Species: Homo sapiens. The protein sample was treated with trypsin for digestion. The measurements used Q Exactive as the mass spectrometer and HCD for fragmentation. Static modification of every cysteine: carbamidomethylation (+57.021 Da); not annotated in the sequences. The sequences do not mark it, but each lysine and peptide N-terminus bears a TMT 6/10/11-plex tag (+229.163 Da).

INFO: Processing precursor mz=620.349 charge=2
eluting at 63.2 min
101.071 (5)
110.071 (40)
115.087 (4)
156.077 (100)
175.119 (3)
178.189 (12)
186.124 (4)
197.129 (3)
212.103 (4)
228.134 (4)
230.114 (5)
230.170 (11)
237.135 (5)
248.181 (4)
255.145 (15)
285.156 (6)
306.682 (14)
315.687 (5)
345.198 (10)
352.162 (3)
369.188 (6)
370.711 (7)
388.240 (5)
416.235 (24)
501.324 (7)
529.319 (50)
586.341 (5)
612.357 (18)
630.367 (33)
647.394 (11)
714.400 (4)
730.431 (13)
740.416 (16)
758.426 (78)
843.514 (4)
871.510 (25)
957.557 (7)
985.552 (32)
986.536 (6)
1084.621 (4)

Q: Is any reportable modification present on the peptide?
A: No modifications to list.

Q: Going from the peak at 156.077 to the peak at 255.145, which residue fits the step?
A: Gap 99.068: valine (V), residue mass 99.068.

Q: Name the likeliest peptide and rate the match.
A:
  DALTQINVH (confidence 99%)

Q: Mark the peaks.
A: 156.077 -> y1; 255.145 -> y2; 369.188 -> y3; 345.198 -> b1; 416.235 -> b2; 529.319 -> b3; 630.367 -> b4; 758.426 -> b5; 871.510 -> b6; 985.552 -> b7; 1084.621 -> b8; 237.135 -> y2-18; 352.162 -> y3-17; 612.357 -> b4-18; 740.416 -> b5-18; 388.240 -> a2; 501.324 -> a3; 730.431 -> a5; 843.514 -> a6; 957.557 -> a7; 212.103 -> int(TQ-18); 228.134 -> int(IN); 230.114 -> int(TQ); 101.071 -> imm(Q); 110.071 -> imm(H); 230.170 -> tag ion

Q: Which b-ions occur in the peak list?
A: b1, b2, b3, b4, b5, b6, b7 and b8.

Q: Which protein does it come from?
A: Plasma membrane calcium-transporting ATPase 4 (ATP2B4, P23634), residues 39 to 47.